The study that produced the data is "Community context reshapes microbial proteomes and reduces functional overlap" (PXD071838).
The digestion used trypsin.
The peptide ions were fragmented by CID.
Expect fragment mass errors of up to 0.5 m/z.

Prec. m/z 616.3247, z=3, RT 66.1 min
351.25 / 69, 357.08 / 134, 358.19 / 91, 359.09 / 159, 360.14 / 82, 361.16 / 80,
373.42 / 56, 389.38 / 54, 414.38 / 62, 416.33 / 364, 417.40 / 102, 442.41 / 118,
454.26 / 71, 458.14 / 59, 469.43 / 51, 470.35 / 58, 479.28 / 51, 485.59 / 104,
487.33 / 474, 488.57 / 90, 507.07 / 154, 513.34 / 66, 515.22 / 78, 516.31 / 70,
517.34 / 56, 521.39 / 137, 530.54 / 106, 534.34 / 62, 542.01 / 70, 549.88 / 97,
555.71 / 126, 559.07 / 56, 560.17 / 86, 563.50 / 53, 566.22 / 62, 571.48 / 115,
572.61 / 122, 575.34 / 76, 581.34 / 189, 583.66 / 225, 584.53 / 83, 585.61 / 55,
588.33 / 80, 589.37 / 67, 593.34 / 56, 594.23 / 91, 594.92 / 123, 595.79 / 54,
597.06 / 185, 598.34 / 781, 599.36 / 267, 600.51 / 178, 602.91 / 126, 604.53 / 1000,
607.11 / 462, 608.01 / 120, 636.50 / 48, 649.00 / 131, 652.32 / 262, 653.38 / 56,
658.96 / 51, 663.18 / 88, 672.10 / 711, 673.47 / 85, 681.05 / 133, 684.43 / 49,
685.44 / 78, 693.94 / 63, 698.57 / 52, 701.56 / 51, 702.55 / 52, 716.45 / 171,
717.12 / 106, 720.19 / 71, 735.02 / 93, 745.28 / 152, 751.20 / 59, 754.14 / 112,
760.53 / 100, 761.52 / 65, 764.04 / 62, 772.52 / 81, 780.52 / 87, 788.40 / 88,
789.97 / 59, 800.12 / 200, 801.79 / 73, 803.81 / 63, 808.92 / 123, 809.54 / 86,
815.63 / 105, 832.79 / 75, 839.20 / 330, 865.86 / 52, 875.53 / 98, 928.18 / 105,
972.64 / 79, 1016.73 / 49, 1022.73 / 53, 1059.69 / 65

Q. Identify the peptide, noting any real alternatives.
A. VLGGADTWATSSTIAGAIR (0.99)

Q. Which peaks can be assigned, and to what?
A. b14-H2O²⁺ 672.10 | y5 487.33 | y4 416.33 | b15²⁺ or y14-H2O²⁺ 716.45 | y3 359.09 | b14²⁺ 681.05 | b11²⁺ 530.54 | y4 M+1 417.40 | y9 875.53 | y8 788.40 | b17²⁺ or y16-H2O²⁺ 780.52 | b10 972.64 | b6 513.34 | y7 701.56

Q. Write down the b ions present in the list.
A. b6, b10, b11 and b14.

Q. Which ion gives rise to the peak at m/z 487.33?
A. m/z 487.33: y5, the last 5 residues (AGAIR), charge 1+.

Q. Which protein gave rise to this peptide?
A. Electron transfer flavoprotein small subunit (SAMN02745229_03519, A0A1M6DGJ7, Butyrivibrio fibrisolvens), residues 88 to 106.